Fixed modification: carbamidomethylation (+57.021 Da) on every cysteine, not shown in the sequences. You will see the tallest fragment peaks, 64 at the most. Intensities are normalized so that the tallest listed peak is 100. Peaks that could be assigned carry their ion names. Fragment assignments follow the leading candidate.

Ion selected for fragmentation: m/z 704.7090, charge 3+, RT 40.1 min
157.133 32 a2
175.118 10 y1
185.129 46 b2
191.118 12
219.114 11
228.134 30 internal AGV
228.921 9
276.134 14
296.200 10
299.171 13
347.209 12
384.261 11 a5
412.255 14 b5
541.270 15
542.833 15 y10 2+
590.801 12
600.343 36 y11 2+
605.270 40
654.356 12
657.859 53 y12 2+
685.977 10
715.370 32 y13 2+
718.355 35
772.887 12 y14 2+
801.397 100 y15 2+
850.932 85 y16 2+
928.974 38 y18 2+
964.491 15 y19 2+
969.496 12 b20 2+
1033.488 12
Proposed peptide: ALAGVVGDN[Deamidated]DDQTAGIAIVRR
Assignment confidence: 0.99
Also possible: none
Modifications: deamidation on N9
Formula: C88H150N28O32
Error: +3.8 ppm
Share of listed intensity explained: 71%
Bonds covered: 10 of 20
Organism: Caulobacter vibrioides

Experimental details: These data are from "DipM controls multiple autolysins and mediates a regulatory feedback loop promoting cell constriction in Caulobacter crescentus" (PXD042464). Species: Caulobacter vibrioides. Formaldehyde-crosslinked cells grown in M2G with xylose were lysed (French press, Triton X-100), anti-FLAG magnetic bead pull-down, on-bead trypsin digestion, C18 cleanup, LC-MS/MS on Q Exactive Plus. Experimental condition: strain: NA1000 derivative; material: cells; extract: anti-FLAG co-immunoprecipitation after formaldehyde crosslinking. The peptides result from digestion with trypsin. Spectra from Q Exactive Plus, fragmentation method HCD.